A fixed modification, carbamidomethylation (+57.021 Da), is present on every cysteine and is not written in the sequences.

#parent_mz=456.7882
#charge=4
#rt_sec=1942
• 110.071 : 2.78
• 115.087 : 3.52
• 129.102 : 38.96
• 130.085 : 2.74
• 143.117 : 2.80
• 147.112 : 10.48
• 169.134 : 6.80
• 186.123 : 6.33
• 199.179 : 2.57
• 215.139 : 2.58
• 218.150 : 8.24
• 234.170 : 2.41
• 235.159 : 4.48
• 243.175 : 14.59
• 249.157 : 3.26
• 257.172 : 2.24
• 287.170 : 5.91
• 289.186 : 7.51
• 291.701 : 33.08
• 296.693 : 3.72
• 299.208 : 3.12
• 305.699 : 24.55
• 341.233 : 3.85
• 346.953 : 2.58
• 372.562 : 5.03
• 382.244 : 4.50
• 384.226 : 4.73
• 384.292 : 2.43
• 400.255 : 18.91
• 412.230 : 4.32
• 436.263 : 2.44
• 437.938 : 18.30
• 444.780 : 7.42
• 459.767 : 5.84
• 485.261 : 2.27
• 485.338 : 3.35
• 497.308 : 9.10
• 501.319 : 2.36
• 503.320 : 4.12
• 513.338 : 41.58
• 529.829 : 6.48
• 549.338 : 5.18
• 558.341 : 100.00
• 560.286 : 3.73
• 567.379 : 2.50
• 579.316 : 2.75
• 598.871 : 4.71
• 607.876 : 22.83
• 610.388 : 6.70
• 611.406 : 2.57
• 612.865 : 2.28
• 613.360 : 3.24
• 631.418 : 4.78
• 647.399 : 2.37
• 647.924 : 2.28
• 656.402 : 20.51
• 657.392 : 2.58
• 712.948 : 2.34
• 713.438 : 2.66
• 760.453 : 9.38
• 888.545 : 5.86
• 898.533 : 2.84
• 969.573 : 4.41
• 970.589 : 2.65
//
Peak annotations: y11++ 558.341, b5 513.338, y1-H2O 129.102, b6++ 305.699, y12++ 607.876, y13++ 656.402, b4 400.255, y13+++ 437.938, y1 147.112, y7 760.453, y2 218.150, y3 289.186, y8++ 444.780, b6 610.388, y10++ 529.829, int. GK 186.123, b3 287.170, y8 888.545, y11-H2O++ 549.338, y11+++ 372.562, y6 631.418, y12-H2O++ 598.871, b4-H2O 382.244, y5 503.320, b6-H2O++ 296.693, int. GKI 299.208, y1-NH3 130.085, int. TI 215.139, y8-NH3++ 436.263, y13-H2O++ 647.399, y9++ 501.319, y14++ 712.948, b5++ 257.172
Likeliest peptide: TGKILPVGGIKEKTIAAK
Chance of being right: 0.99
Elemental formula: C83H150N22O23
Calculated mass: 1823.1244 Da
Mass error: -0.4 ppm
Protein: Lon protease homolog, mitochondrial (LONP1, P36776)
Species: Homo sapiens

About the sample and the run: The sample under study is from Homo sapiens. Fragmentation was carried out by HCD.